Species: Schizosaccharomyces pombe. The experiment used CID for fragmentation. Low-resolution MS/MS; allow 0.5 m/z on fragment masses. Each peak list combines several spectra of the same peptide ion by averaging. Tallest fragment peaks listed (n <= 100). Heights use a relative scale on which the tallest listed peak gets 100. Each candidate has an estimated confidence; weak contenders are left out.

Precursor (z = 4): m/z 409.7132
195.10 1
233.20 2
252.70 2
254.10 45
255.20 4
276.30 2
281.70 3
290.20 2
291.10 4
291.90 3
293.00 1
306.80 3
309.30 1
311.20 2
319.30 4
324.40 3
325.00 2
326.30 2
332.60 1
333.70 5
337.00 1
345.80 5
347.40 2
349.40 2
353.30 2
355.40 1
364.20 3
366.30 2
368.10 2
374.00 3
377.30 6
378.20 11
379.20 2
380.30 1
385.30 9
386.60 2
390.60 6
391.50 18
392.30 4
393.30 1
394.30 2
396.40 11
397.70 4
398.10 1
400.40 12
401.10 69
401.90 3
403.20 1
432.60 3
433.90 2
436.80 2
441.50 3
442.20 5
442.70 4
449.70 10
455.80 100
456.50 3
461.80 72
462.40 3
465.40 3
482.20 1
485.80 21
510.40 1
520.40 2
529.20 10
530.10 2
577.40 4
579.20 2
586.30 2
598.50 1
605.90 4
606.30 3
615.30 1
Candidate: RPGPGNSSQPTERPR
Assignment confidence: very high
Not ruled out: nothing close
Mods: none | Chemical formula: C66H110N26O23 | Calculated monoisotopic mass: 1634.8237 Da | Cleavages seen: 6 of 14 | Order not shown by the fragments: R1-P2, G3-G5, S8-Q9, P10-R13, P14-R15
Ion assignments: 378.20 (y6^2+), 485.80 (y8^2+), 529.20 (y9^2+), 391.50 (y10^3+), 461.80 (y13^3+), 254.10 (b2), 465.40 (b5), 579.20 (b6), 455.80 (b13^3+)